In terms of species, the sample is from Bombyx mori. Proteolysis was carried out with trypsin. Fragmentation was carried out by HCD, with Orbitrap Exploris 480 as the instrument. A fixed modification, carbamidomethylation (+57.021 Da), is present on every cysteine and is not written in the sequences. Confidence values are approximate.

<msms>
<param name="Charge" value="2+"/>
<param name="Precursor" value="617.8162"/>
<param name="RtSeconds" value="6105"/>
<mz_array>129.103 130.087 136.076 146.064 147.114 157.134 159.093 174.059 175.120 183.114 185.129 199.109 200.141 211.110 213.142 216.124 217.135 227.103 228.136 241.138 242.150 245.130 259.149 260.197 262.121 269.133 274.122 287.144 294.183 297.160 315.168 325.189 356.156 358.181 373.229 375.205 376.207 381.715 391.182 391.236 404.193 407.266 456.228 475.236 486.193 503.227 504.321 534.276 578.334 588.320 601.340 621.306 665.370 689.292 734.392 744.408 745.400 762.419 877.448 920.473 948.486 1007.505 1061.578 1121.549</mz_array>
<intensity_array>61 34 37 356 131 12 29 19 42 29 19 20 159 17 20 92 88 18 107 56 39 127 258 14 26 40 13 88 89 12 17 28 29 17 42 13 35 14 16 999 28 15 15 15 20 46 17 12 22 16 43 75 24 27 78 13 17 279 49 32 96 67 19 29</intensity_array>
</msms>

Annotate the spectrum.
159.093 is immonium W; 175.120 is y1; 200.141 is a2; 211.110 is b2-NH3; 228.136 is b2; 297.160 is b3-H2O; 315.168 is b3; 534.276 is y4; 621.306 is y5; 734.392 is y6; 920.473 is y7; 1007.505 is y8; 1121.549 is y9

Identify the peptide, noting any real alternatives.
INSWLSMVER
ID confidence: 90%

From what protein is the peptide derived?
Dynein heavy chain, cytoplasmic (A0A8R2M4E9), residues 1698 to 1707; it is shared, with other genes numbering 4.

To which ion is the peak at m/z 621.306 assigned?
m/z 621.306, ion y5, the last 5 residues (SMVER), charge 1+.

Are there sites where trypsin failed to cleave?
Zero.

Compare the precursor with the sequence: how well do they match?
Error +0.2 ppm vs. calculated m/z 617.8161.